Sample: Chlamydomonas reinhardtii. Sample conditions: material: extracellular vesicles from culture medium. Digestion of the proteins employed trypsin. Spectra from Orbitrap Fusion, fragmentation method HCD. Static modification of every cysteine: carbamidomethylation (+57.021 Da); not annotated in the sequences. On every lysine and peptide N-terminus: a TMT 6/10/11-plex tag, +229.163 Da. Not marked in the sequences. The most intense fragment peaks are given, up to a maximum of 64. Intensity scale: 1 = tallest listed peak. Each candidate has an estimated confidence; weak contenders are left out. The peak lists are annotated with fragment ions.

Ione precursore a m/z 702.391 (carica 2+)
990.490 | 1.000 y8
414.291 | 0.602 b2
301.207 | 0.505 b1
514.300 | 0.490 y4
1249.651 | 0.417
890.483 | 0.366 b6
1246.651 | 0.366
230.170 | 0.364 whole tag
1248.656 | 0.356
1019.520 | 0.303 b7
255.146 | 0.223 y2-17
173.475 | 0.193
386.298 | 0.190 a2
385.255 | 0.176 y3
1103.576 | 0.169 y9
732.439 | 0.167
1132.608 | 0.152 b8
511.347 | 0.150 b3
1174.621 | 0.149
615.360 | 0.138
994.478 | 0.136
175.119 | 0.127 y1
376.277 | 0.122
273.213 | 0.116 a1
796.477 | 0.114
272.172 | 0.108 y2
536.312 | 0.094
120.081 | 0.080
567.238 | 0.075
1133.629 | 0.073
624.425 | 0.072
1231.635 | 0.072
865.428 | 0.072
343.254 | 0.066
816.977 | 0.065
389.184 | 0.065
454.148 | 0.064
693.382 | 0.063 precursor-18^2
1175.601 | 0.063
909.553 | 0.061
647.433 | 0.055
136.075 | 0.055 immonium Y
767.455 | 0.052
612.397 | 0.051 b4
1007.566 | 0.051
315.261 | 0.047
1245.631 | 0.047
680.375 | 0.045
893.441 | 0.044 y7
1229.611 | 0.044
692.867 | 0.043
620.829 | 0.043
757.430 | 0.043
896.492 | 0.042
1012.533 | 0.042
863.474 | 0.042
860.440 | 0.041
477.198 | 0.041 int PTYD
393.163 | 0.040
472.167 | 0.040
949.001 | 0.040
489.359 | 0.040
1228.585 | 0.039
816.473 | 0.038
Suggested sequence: AIPTYDELPR 0.99
Formula: C61[13C]4H103N14[15N]O19 | Theoretical neutral mass: 1402.7659 Da | Explained intensity: 57% | Backbone bonds with an ion: 8 of 9 | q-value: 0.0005